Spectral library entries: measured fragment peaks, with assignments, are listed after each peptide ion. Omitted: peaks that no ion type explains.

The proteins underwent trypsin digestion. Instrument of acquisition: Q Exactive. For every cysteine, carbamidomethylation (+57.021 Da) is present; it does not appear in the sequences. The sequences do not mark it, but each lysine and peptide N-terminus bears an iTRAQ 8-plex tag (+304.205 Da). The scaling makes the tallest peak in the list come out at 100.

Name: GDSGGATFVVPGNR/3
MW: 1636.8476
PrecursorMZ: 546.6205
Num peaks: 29
112.087 6 imm R-NH3
155.081 9 int(PG)
158.093 9 y1-NH3
175.119 33 y1
221.128 14 int(TF-CO)
222.120 12 y4(2+)
249.123 9 int(TF)
269.124 8 int(PGN)
272.136 7 y2-NH3
305.209 7 intact tag
346.181 11 y3
362.230 11 b1
426.208 23 y4-NH3
443.235 100 y4
477.256 28 b2
525.279 5 y5-NH3
542.304 44 y5
564.287 8 b3
621.307 10 b4
641.371 35 y6
678.331 34 b5
721.372 10 a6
749.366 24 b6
788.439 18 y7
832.404 34 b7-H2O
850.416 21 b7
889.482 5 y8
979.467 7 b8-H2O
997.481 10 b8
Chance of being right: 99%

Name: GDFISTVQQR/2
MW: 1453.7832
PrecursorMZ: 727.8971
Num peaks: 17
158.092 14 y1-NH3
175.119 52 y1
228.132 10 int(VQ)
286.150 11 y2-NH3
362.233 41 b1
414.208 15 y3-NH3
431.237 15 y3
477.258 97 b2
624.322 41 b3
631.349 12 y5
718.382 38 y6
737.408 11 b4
806.429 11 b5-H2O
831.457 29 y7
907.470 17 b6-H2O
925.490 11 b6
978.532 100 y8
Chance of being right: 99%

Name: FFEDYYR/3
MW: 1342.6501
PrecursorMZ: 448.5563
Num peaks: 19
102.055 31 imm E
112.087 7 imm R-NH3
136.076 100 imm Y
158.092 19 y1-NH3
175.119 71 y1
245.076 6 int(ED)
249.123 14 int(FE-CO)
277.118 6 int(FE)
321.154 28 y2-NH3
338.181 32 y2
392.143 4 int(FED)
424.281 27 a1
452.276 87 b1
501.244 51 y3
599.348 12 b2
616.272 48 y4
727.303 14 y5-H2O
745.309 34 y5
892.379 14 y6
Chance of being right: 99%